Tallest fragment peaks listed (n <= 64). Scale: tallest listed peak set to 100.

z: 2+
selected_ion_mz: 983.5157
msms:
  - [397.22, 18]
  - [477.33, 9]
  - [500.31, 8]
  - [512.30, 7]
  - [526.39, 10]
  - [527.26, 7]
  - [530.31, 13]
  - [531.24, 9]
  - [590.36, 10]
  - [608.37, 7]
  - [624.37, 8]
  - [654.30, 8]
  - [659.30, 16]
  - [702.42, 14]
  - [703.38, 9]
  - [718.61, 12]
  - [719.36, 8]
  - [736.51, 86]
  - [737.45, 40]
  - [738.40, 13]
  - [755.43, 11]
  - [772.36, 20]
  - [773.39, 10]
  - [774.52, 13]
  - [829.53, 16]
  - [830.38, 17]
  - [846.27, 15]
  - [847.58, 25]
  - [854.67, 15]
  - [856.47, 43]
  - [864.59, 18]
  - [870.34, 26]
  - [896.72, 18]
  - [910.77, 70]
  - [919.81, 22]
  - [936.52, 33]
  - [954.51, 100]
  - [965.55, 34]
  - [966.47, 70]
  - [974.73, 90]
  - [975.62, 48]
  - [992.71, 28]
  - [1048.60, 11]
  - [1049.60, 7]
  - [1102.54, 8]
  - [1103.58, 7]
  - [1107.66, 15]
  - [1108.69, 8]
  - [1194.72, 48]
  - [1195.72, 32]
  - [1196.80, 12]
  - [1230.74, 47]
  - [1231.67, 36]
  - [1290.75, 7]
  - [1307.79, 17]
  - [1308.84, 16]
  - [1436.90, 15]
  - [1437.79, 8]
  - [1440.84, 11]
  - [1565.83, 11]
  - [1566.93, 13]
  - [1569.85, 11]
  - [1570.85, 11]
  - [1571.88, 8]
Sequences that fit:
#1 [Carbamidomethyl]-SQKEEISDQKPIEHIK, 0.60
#2 SQK[Carbamidomethyl]EEISDQKPIEHIK, 0.05
The peaks do not settle the modification site.
Peak identities, assuming the first:
y3 +HIK	397.22
y4 +E	526.39
y6 +PI	736.51
y7 +K	864.59
y8 +Q	992.71
y9 +D	1107.66
y10 +S	1194.72
y11 +I	1307.79
y12 +E	1436.90
y13 +E	1565.83
b4	530.31
b5 +E	659.30
b6 +I	772.36
b9 +SDQ	1102.54
b10 +K	1230.74
b12 +PI	1440.84
b13 +E	1569.85
b15++ +HI	910.77
y11-NH3	1290.75
b4-H2O	512.30
b6-NH3	755.43
y7-NH3 or y14++	847.58
p-H2O++	974.73
y6 iso1	737.45
b6 iso1	773.39
b9 iso1	1103.58
y9 iso1	1108.69
y10 iso1	1195.72
b10 iso1	1231.67
y11 iso1	1308.84
y12 iso1	1437.79
y13 iso1	1566.93
b13 iso1	1570.85

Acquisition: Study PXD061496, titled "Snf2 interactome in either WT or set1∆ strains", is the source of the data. Organism(s): Saccharomyces cerevisiae. The sample: material: Snf2-GFP affinity purification; extract: GFP nanobody pull-down, in-gel trypsin digest. The digestion used trypsin. MS used: Orbitrap Fusion. Low-resolution MS/MS; allow 0.5 m/z on fragment masses.